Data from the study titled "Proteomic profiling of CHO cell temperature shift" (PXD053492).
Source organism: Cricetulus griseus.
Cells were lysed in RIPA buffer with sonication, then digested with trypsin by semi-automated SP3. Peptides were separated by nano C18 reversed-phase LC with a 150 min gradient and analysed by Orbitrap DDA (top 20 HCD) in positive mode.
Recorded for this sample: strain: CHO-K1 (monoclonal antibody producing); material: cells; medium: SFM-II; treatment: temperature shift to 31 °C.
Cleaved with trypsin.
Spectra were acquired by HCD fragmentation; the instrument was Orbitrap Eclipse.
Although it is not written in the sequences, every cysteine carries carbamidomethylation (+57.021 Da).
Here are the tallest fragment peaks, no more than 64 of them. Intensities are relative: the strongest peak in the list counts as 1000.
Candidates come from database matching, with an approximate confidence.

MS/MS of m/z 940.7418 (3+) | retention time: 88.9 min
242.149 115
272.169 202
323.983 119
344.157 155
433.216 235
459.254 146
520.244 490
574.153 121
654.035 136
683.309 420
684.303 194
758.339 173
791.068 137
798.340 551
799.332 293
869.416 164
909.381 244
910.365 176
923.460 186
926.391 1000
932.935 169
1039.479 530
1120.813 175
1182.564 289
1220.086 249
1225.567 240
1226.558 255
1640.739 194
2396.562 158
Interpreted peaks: y9 at 926.391, y8 at 798.340, y10 at 1039.479, y6 at 520.244, y7 at 683.309, y9-NH3 at 909.381, y11 at 1225.567, y5 at 433.216, b8 at 758.339, b4 at 344.157, internal LQ at 242.149
Possible peptides:
* GSQASAQQDQEFGSSSWLQDYSGGGSR (90%)
Formula: C116H170N36O47
Share of listed intensity explained: 55%
Bond coverage: 9 of 26
Neutral mass: 2819.204 Da
Stretches of unproven order: G1-A4, S5-Q8, D9-S16, G23-R27